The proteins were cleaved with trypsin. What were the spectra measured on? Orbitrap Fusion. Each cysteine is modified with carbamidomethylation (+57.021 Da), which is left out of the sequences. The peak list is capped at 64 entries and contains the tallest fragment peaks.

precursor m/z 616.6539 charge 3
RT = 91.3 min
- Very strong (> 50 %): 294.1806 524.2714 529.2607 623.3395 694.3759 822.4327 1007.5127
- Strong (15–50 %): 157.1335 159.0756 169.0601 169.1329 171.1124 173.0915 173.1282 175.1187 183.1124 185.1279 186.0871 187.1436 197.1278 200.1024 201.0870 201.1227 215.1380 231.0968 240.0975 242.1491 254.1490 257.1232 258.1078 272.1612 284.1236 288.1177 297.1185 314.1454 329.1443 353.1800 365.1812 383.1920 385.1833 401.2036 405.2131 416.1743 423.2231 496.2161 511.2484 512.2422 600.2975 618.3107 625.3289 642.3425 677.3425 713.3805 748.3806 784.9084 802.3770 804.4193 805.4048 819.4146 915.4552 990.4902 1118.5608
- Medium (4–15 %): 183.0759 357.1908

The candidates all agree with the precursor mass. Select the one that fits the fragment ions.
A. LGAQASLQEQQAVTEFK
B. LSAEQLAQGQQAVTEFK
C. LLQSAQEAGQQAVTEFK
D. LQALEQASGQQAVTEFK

B - LSAEQLAQGQQAVTEFK.

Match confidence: high
Annotation: 157.1335: int. LA-28, 159.0756: int. SA, 171.1124: int. AV, 173.0915: int. AE-28, 173.1282: a2, 183.0759: int. AE-18, 183.1124: b2-18, 185.1279: int. LA, 186.0871: int. QG, 200.1024: int. AQ, 201.0870: int. AE, 201.1227: b2, 231.0968: int. TE, 240.0975: int. EQ-18, 242.1491: int. QL, 254.1490: b3-18, 257.1232: int. QQ, 258.1078: int. EQ, 272.1612: b3, 288.1177: int. SAE, 294.1806: y2, 314.1454: int. QGQ, 329.1443: int. AEQ, 383.1920: b4-18, 385.1833: int. AQGQ, 401.2036: b4, 405.2131: y3-18, 416.1743: int. SAEQ, 423.2231: y3, 511.2484: b5-18, 524.2714: y4, 529.2607: b5, 623.3395: y5, 642.3425: b6, 677.3425: y6-17, 694.3759: y6, 713.3805: b7, 804.4193: y7-18, 805.4048: y7-17, 822.4327: y7, 990.4902: y9-17, 1007.5127: y9